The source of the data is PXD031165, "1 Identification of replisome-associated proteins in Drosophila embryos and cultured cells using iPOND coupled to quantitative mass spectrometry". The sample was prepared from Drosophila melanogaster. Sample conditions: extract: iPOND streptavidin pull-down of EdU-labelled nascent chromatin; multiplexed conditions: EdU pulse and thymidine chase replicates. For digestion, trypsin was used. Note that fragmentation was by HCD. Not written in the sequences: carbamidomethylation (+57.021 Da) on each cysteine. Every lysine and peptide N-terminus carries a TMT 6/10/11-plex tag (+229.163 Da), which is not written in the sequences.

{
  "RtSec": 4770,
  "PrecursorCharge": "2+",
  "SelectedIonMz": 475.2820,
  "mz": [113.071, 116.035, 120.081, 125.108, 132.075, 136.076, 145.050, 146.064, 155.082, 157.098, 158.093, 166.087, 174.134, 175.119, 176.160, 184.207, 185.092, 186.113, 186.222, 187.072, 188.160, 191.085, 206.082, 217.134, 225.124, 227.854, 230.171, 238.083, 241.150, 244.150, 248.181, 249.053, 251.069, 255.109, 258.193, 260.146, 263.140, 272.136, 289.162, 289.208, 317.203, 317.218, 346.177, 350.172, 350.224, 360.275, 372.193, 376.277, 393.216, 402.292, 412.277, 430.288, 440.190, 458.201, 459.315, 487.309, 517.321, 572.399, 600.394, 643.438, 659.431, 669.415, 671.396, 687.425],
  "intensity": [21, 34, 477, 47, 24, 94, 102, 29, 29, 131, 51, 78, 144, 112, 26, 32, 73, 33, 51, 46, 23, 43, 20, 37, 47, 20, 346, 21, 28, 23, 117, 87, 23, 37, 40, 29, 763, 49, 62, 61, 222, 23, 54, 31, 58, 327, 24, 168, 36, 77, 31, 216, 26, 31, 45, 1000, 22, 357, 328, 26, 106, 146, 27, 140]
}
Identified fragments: y1 +F = 166.087, y2 +P = 263.140, y3 +S = 350.172, b1 +S = 317.203, b2 +L = 430.288, b3 +G = 487.309, b4 +I = 600.394, b5 +S = 687.425, b2-18 = 412.277, b5-18 = 669.415, a1 = 289.208, a2 = 402.292, a3 = 459.315, a4 = 572.399, a5 = 659.431, int SP-28 = 157.098, int SP = 185.092, Imm-F = 120.081, cleaved tag = 230.171
Putative peptide: SLGISPF
Certainty: 98%
Runners-up: nothing close
Modified residues: only the fixed ones
Elemental formula: C42[13C]4H73N8[15N]O12
Precursor mass error: +1.2 ppm
Backbone bonds with an ion: 6 of 6
Protein match: Transthyretin (TTR, O46375)
Peptide ends: one end was not made by the enzyme
Residues whose order the peaks leave open: none